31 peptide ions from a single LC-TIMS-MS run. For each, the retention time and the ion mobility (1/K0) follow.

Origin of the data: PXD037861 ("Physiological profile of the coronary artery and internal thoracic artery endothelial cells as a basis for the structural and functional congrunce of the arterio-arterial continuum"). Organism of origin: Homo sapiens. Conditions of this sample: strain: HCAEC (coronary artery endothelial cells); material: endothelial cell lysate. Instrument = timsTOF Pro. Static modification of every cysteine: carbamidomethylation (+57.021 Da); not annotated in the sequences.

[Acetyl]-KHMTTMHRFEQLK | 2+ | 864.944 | 32.7 min | 1.176
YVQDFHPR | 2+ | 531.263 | 10.7 min | 0.901
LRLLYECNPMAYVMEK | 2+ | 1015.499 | 37.3 min | 1.213
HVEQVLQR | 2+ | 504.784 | 8.8 min | 0.887
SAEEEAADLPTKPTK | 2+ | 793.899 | 12.3 min | 1.071
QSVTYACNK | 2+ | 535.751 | 8.0 min | 0.881
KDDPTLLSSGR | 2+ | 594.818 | 11.4 min | 0.933
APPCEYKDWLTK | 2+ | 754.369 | 20.9 min | 1.058
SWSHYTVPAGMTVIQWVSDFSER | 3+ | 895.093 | 45.3 min | 0.999
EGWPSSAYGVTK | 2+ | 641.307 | 19.4 min | 0.956
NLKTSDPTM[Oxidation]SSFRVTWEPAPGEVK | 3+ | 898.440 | 29.5 min | 1.209
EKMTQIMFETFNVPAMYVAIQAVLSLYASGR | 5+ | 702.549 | 46.8 min | 0.968
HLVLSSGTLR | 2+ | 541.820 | 14.8 min | 0.919
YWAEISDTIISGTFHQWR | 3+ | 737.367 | 38.9 min | 0.999
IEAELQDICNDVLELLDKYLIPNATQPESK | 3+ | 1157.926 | 47.4 min | 1.173
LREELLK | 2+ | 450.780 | 11.5 min | 0.857
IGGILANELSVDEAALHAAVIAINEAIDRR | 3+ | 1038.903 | 47.1 min | 1.277
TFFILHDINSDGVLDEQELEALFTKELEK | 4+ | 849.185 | 46.5 min | 1.072
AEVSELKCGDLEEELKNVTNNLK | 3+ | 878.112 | 33.2 min | 1.119
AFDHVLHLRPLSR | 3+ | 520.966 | 20.1 min | 0.868
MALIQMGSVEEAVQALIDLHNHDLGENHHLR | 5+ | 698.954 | 45.1 min | 0.951
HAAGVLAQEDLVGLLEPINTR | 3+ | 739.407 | 36.9 min | 0.975
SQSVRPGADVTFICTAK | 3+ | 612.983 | 19.9 min | 0.915
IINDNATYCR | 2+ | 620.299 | 11.1 min | 0.948
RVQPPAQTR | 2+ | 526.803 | 6.9 min | 0.908
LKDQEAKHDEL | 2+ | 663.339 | 7.4 min | 0.987
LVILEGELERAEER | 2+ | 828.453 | 26.3 min | 1.156
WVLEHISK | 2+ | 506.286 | 17.9 min | 0.882
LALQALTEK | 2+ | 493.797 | 21.2 min | 0.862
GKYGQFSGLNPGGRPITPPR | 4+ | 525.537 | 19.8 min | 0.927
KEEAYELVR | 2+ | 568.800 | 13.1 min | 0.911